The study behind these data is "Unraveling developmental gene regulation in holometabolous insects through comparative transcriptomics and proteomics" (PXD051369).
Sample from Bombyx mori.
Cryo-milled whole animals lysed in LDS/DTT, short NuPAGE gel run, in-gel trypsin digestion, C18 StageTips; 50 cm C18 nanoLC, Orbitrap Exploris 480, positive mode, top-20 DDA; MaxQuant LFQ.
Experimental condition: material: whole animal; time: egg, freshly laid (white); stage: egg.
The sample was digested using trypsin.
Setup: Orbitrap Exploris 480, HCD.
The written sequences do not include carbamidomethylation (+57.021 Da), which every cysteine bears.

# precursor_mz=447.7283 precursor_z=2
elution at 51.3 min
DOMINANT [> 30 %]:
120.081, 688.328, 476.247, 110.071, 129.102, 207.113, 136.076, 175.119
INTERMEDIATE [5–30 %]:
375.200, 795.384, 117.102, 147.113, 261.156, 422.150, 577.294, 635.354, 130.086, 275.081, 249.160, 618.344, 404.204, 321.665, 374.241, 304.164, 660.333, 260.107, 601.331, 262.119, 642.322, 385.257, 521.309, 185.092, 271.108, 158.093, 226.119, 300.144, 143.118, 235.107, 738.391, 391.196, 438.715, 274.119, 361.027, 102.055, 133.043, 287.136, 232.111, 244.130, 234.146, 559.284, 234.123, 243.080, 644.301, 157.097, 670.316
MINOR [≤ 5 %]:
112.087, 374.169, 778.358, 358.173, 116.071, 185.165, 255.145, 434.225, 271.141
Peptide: VCNFLNK [99%]
Mods: only the fixed ones; Elemental formula: C39H63N11O11S; Calculated mass: 893.4429 Da; Explained intensity: 36%; Cleavages seen: 6 of 6; Neutral mass: 893.442 Da
What each peak is: {"120.081": "immonium F", "129.102": "y1-H2O", "130.086": "y1-NH3", "133.043": "immonium C(cam)", "147.113": "y1", "232.111": "a2", "244.130": "y2-NH3", "260.107": "b2", "261.156": "y2", "374.241": "y3", "375.200": "int. NFL", "422.150": "int. CNF", "521.309": "y4", "635.354": "y5", "778.358": "y6-NH3", "795.384": "y6"}